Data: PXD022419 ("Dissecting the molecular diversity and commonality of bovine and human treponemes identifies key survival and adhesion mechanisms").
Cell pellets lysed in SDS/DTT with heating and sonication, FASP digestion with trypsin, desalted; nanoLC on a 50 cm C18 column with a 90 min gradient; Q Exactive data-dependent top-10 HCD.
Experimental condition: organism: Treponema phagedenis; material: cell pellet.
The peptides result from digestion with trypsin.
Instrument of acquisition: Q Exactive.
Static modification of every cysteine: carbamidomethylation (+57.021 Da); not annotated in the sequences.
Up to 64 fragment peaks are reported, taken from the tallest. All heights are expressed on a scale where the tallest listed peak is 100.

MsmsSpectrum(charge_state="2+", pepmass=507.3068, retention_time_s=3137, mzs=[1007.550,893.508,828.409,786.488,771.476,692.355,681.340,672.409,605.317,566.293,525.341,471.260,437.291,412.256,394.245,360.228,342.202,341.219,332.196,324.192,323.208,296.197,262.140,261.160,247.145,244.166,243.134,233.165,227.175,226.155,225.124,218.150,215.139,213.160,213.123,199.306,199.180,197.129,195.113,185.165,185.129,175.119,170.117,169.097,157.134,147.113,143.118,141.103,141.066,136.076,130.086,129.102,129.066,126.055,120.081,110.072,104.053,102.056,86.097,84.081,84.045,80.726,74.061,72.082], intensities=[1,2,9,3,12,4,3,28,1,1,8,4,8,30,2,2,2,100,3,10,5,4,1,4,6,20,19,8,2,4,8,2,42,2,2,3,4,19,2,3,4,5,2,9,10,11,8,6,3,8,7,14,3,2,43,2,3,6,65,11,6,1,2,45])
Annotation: 147.11: y_1 +K; 244.17: y_2 +P; 341.22: y_3 +P; 412.26: y_4 +A; 525.34: y_5 +I; 672.41: y_6 +F; 771.48: y_7 +V; 243.13: b_2 +EL; 342.20: b_3 +V; 129.10: y_1-H2O; 130.09: y_1-NH3; 226.16: y_2-H2O; 323.21: y_3-H2O; 394.25: y_4-H2O; 225.12: b_2-H2O; 324.19: b_3-H2O; 471.26: b_4-H2O; 102.06: a_1; 215.14: a_2; 141.10: int AP-CO; 157.13: int IA-CO; 169.10: int AP; 185.13: int IA; 185.17: int LV-CO; 195.11: int PP; 213.16: int LV; 233.17: int FI-CO; 247.15: int VF; 261.16: int FI; 332.20: int FIA; 360.23: int LVF; 72.08: Imm-V; 84.05: Imm-E-H2O; 84.08: Imm-K-NH3; 86.10: Imm-L/I; 120.08: Imm-F
Suggested sequence: ELVFIAPPK
Posterior probability: 99%
Monoisotopic mass: 1012.5957 Da
Share of listed intensity explained: 84%
Backbone bonds with an ion: 7 of 8
Precursor neutral mass: 1012.599 Da
Stretches of unproven order: E1-L2